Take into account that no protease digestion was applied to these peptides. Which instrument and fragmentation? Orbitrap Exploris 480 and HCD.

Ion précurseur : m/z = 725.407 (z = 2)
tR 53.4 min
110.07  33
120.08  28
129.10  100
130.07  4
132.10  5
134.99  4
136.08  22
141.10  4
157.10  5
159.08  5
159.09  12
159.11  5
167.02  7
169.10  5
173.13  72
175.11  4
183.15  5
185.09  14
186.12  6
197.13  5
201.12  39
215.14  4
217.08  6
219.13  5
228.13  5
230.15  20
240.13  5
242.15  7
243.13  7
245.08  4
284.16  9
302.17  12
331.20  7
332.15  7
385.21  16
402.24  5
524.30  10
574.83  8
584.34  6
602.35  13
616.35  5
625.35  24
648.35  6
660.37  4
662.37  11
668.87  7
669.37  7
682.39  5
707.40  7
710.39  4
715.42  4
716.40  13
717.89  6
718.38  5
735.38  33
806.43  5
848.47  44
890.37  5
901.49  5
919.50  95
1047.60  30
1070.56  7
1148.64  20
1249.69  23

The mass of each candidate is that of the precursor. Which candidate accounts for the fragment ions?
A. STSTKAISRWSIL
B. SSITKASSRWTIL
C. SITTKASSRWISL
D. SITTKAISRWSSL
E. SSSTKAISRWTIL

D = SITTKAISRWSSL. The number of matched b and y ions is 1 for A, 1 for B, 14 for C, 16 for D and 1 for E.

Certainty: 99%
Explained peaks: [(132.10, "y1"), (219.13, "y2"), (648.35, "y5"), (735.38, "y6"), (848.47, "y7"), (919.50, "y8"), (1047.60, "y9"), (524.30, "y9^2"), (1148.64, "y10"), (574.83, "y10^2"), (1249.69, "y11"), (625.35, "y11^2"), (201.12, "b2"), (302.17, "b3"), (602.35, "b6"), (616.35, "b11^2"), (901.49, "y8-H2O"), (284.16, "b3-H2O"), (385.21, "b4-H2O"), (584.34, "b6-H2O"), (173.13, "a2"), (716.40, "prec-H2O^2"), (197.13, "internal IT-H2O"), (215.14, "internal IT"), (230.15, "internal TK"), (331.20, "internal TTK"), (402.24, "internal TTKA"), (159.09, "Imm-W")]